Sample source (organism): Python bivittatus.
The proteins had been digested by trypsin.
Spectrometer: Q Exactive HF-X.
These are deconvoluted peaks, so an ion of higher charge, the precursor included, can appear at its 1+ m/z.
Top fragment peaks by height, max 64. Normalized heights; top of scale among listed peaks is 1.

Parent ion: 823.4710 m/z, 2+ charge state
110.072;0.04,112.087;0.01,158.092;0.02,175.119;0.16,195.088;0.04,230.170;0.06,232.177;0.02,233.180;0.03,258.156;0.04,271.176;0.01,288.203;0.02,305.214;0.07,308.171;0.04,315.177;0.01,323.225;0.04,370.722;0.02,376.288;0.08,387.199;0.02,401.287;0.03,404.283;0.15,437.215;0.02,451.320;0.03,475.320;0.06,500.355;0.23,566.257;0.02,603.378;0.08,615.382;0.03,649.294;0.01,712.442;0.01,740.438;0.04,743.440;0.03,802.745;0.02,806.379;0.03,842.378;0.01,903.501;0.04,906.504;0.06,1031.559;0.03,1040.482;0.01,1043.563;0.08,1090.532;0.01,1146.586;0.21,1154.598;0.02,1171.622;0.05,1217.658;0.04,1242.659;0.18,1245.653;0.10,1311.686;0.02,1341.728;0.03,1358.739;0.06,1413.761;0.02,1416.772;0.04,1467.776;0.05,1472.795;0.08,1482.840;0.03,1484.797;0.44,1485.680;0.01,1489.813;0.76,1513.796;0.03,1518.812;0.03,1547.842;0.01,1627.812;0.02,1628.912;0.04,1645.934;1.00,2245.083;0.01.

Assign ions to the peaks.
imm. H = 110.072; imm. R-NH3 = 112.087; y1-NH3 = 158.092; y1 = 175.119; y2-NH3 = 271.176; y2 = 288.203; whole tag = 305.214; a1 = 376.288; y3 = 401.287; b1 = 404.283; b2 = 475.320; y4 = 500.355; b3 = 603.378; y5 = 615.382; a4 = 712.442; b4 = 740.438; y6 = 743.440; b5 = 903.501; y7 = 906.504; b6 = 1031.559; y8 = 1043.563; b7 = 1146.586; y9-NH3 = 1154.598; y9 = 1171.622; a8 = 1217.658; y10 = 1242.659; b8 = 1245.653; b9 = 1358.739; p = 1645.934

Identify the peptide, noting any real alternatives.
1. (+304.21)-VAQHYQDVLLR [0.99]

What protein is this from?
Ras GTPase-activating-like protein IQGAP1 isoform X1 (IQGAP1, A0A9F2WI77), residues 524 to 534.

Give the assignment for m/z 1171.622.
m/z 1171.622 represents y9, namely the last 9 residues (QHYQDVLLR), charge 1+.

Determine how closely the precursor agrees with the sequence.
Referenced to the computed m/z of 823.4709, the error is +0.1 ppm.

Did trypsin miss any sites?
No, none.